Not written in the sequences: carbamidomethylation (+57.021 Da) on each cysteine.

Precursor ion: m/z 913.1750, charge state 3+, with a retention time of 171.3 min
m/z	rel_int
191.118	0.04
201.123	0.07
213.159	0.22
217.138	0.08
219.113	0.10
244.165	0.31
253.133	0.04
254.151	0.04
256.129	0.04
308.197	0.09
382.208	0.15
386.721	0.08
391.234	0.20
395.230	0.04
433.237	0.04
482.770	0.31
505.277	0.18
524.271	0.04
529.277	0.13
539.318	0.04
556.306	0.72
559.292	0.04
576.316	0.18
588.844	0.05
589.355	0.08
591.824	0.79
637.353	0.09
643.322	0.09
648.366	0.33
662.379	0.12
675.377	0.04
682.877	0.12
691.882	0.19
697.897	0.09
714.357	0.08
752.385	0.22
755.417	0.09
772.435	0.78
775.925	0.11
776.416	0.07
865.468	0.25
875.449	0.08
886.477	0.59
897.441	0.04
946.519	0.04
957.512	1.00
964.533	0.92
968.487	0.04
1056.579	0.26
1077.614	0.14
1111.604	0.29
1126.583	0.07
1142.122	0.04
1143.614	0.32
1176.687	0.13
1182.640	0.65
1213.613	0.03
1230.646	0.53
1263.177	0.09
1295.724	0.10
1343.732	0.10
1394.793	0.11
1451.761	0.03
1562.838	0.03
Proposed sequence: VLPPISELDLVFAISSVANPVANFPK
Estimated confidence: firm, 99%
Competing matches: n/a
Precursor error: -2.6 ppm
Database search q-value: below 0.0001
Organism: Nematostella vectensis
Neutral mass: 2736.503 Da
Residues the ladder does not order: V1-L2, P3-D9, F12-A13, P25-K26
Peak assignments: 191.12 [int FA-CO], 201.12 [int IS], 213.16 [b2], 219.11 [int FA], 244.17 [y2], 308.20 [int LPP], 382.21 [int VANP], 386.72 [y7 2+], 391.23 [y3], 395.23 [int PPIS], 505.28 [y4], 524.27 [int PPISE], 529.28 [int PVANF], 559.29 [y5-NH3], 576.32 [y5], 637.35 [int PPISEL], 675.38 [y6], 772.44 [y7], 886.48 [y8], 946.52 [b9-H2O], 957.51 [y9], 964.53 [b9], 1056.58 [y10], 1077.61 [b10], 1126.58 [y11-NH3], 1143.61 [y11], 1176.69 [b11], 1213.61 [y12-NH3], 1230.65 [y12], 1263.18 [y24 2+], 1343.73 [y13], 1394.79 [b13]

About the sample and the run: Origin (species): Nematostella vectensis. Digestion protease: trypsin. Fragmentation was carried out by HCD, with Q Exactive as the instrument.